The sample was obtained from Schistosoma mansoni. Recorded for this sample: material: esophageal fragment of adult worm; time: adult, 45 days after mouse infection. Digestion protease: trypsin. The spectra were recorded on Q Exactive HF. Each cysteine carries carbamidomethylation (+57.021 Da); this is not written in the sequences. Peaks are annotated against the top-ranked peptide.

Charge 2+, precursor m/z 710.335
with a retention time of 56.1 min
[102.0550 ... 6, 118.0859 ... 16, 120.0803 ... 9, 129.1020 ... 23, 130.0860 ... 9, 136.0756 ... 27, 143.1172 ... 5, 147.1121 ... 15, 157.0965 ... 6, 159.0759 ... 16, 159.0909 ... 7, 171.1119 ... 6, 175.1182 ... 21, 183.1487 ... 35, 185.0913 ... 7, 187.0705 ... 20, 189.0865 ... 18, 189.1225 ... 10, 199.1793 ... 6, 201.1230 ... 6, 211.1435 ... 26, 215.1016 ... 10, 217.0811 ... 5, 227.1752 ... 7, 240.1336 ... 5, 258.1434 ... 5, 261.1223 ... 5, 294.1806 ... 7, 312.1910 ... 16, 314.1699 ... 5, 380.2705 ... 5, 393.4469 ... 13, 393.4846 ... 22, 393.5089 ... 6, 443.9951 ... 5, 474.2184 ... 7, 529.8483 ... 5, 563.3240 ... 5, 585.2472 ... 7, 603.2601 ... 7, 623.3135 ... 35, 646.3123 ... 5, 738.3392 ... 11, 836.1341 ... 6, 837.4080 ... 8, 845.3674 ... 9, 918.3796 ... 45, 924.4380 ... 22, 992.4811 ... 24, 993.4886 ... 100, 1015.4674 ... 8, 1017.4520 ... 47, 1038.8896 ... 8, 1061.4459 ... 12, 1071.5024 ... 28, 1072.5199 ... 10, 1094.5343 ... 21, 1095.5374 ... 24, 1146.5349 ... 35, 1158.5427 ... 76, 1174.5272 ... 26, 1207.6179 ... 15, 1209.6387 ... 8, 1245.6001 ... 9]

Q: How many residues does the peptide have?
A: Peptide length = 12 residues.

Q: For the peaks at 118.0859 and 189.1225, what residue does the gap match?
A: Observed 71.0366, residue mass 71.0371, matched to alanine (A).

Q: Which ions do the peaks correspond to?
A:
mz,ion
118.0859,y1 +V
189.1225,y2 +A
217.0811,b2 +SE
474.2184,b4 +EK
603.2601,b5 +E
918.3796,b7 +WE
1017.4520,b8 +V
171.1119,y2-H2O
585.2472,b5-H2O
189.0865,a2
102.0550,immonium E
159.0909,immonium W

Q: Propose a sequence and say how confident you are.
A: SEEKEWEVVDAV [near certain]
Probably mixed in: YPSFSVDVGYER/2 at m/z 709.83, with y1 175.1182, b2 261.1223, y5 623.3135, y6 738.3392, y7 837.4080, y8 924.4380, y9 1071.5024, y10 1158.5427